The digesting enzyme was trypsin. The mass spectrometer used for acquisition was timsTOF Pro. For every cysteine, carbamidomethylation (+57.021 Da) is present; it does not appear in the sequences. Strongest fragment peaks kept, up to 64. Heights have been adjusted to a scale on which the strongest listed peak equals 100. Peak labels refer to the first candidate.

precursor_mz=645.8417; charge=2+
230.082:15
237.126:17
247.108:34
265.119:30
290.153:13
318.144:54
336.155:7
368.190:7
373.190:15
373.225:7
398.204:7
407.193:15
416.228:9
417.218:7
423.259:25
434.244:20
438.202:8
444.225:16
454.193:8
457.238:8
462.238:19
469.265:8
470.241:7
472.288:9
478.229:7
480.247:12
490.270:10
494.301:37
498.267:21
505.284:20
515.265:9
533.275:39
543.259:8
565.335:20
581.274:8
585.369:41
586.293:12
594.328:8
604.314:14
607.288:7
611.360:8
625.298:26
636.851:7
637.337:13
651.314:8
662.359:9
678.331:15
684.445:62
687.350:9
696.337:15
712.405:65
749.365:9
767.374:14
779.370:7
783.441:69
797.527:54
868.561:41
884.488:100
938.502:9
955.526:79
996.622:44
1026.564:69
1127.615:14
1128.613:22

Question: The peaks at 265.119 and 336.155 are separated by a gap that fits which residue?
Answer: Gap of 71.036 observed, consistent with residue mass 71.037 for alanine (A).

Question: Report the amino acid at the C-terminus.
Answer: Lysine (K)

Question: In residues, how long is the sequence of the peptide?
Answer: It contains 12 residues.

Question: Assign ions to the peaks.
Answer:
423.259 → y3
494.301 → y4
565.335 → y5
712.405 → y6
783.441 → y7
884.488 → y8
955.526 → y9
1026.564 → y10
1127.615 → y11
265.119 → b2
336.155 → b3
407.193 → b4
938.502 → y9-NH3
469.265 → y9-H2O^2
247.108 → b2-H2O
318.144 → b3-H2O
779.370 → b8-H2O
237.126 → a2

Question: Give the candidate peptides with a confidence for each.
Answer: YTAATAFAAYLK
Posterior probability: 99%

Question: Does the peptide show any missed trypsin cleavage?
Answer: Missed sites: 0.

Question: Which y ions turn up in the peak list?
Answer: y3, y4, y5, y6, y7, y8, y9, y10 and y11.